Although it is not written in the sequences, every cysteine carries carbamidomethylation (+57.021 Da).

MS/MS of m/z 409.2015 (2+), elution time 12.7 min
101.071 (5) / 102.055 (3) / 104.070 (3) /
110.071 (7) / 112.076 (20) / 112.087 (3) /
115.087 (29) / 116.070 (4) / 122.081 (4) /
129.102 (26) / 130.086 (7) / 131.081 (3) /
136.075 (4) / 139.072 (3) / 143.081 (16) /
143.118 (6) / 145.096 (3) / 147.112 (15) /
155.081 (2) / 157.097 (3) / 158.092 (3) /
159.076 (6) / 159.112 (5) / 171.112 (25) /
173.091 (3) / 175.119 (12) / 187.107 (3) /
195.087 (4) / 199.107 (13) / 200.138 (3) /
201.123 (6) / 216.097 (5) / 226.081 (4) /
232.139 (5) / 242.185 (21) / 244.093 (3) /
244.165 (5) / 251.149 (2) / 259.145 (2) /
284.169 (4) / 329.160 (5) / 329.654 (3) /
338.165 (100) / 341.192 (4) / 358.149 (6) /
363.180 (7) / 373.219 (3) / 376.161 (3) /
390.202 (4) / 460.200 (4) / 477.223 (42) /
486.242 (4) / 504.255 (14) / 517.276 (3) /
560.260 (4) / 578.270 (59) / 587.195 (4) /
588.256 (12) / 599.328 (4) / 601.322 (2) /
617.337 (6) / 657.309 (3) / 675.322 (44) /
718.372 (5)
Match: AAPTNMGR, probability 0.99
Formula: C32H56N12O11S | Theoretical neutral mass: 816.3912 Da | Error: -3.4 ppm | Intensity explained: 59% | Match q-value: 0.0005 | Neutral mass: 816.388 Da
Peak annotations: y6++ 338.165, y5 578.270, y6 675.322, y4 477.223, a2 115.087, int. PT-CO 171.112, b2 143.081, int. PT 199.107, y1 175.119, y3 363.180, int. TN 216.097, y6-H2O++ 329.160, y2 232.139, y4-NH3 460.200, y5-H2O 560.260, y1-NH3 158.092, y6-NH3++ 329.654, y6-H2O 657.309, R-NH3 immonium 112.087

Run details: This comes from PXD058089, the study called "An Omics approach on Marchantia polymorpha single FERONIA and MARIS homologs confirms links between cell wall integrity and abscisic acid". The origin of the sample is Marchantia polymorpha. The sample: run type: fraction series; material: thallus with rhizoids; pooled conditions: Tak-1, Tak-2, Mpfer-1, Mpmri-1; extract: strong cation exchange fractionation; fraction: SCX fraction 6. Digested with trypsin. Precursors were fragmented using HCD; instrument: Q Exactive Plus.